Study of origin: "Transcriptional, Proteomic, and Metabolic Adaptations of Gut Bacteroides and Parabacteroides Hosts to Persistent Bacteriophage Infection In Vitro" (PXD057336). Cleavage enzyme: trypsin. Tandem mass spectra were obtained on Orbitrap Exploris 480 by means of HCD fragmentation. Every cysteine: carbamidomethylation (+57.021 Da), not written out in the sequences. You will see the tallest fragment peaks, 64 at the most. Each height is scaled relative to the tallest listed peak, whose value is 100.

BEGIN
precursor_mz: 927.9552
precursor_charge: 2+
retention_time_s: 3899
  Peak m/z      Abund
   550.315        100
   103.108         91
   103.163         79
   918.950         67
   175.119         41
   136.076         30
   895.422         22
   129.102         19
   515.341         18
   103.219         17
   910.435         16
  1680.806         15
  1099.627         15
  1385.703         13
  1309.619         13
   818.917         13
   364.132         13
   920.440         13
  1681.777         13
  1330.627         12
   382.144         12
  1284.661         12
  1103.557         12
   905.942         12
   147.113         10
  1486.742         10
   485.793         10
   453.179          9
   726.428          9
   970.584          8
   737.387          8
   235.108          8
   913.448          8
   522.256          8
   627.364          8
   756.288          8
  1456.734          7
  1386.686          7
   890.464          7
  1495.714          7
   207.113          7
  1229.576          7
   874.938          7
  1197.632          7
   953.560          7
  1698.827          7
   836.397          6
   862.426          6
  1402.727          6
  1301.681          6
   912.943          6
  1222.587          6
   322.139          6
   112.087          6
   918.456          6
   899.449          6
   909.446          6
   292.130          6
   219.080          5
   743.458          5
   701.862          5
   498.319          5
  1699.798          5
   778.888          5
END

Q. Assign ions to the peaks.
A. {"y1 +R": 175.12, "y4 +AIR": 515.34, "y6 +VE": 743.46, "y8 +NI": 970.58, "y8++": 485.79, "y9 +E": 1099.63, "y9++": 550.32, "y11 +SD": 1301.68, "y12 +T": 1402.73, "y12++": 701.86, "y13++ +A": 737.39, "y14++ +Y": 818.92, "y15++ +S": 862.43, "b2 +MS": 219.08, "b3 +Y": 382.14, "b4 +A": 453.18, "b7 +TSD": 756.29, "b15": 1680.81, "y4-NH3": 498.32, "y5-NH3": 627.36, "y6-NH3": 726.43, "y8-NH3": 953.56, "y10-NH3": 1197.63, "y11-NH3": 1284.66, "y12-NH3": 1385.70, "y13-NH3": 1456.73, "b3-H2O": 364.13, "precursor-H2O++": 918.95, "int YA-CO": 207.11, "int YA": 235.11, "int SYA": 322.14, "imm. R-NH3": 112.09, "imm. Y": 136.08}

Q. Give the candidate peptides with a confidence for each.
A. MSYATSDENIVEAIRR
Chance of being right: 0.99
Also possible: nothing close